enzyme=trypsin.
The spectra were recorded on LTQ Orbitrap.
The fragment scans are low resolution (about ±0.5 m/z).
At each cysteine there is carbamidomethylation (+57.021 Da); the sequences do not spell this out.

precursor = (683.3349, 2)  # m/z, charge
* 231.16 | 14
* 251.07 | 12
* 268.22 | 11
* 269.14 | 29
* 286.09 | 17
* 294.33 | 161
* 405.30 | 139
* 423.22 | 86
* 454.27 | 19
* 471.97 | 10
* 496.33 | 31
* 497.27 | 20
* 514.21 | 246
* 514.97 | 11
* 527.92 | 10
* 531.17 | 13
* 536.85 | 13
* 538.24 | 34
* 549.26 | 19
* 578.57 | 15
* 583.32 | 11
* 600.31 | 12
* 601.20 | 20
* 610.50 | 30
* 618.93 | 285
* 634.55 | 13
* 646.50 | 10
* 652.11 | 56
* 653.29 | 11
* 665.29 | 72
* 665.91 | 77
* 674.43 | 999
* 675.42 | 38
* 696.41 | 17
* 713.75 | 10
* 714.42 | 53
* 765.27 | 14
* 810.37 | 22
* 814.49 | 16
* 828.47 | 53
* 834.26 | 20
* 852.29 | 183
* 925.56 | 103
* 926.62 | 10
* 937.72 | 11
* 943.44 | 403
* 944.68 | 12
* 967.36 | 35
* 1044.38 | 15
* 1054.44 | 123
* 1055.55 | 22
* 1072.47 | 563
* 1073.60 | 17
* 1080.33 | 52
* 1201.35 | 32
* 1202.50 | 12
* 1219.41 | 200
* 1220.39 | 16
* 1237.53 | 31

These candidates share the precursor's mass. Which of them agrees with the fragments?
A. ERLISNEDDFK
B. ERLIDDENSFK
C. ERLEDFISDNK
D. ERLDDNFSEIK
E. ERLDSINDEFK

Choice E, ERLDSINDEFK.

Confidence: 99%
Fragment matches: 269.14 [b2-17], 294.33 [y2], 405.30 [y3-18], 423.22 [y3], 496.33 [b4-18], 514.21 [b4], 538.24 [y4], 618.93 [y10^2], 652.11 [y5], 653.29 [y5 iso1], 674.43 [precursor-18^2], 714.42 [b6], 810.37 [b7-18], 828.47 [b7], 834.26 [y7-18], 852.29 [y7], 925.56 [b8-18], 926.62 [b8-18 iso1], 943.44 [b8], 967.36 [y8], 1054.44 [b9-18], 1072.47 [b9], 1073.60 [b9 iso1], 1080.33 [y9], 1201.35 [b10-18], 1219.41 [b10], 1220.39 [b10 iso1]